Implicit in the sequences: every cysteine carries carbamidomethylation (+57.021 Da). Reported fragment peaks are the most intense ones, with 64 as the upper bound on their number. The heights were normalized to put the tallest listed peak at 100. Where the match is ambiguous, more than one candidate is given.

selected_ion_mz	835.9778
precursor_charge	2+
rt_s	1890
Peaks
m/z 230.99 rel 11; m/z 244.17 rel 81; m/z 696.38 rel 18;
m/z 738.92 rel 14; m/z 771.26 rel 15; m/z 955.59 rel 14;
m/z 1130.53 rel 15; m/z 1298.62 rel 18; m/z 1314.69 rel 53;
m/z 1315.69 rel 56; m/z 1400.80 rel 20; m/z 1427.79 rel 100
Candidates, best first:
* IARPASIVFTEELPK, 60%
Measured neutral mass: 1669.941 Da
What each peak is: 244.17 = y2, 955.59 = b9, 1314.69 = b12, 1427.79 = b13, 1315.69 = b12 M+1

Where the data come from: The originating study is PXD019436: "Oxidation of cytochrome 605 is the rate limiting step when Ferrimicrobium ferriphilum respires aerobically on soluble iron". Taxon: Ferrimicrobium acidiphilum DSM 19497. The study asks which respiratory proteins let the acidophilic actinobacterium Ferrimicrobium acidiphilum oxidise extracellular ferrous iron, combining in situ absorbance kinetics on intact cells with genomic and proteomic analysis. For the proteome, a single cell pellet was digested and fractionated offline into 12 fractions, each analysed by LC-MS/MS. Experimental condition: strain: DSM 19497; material: cells. Digestion was done with trypsin. The spectra come from Orbitrap Fusion, and fragmentation was by HCD.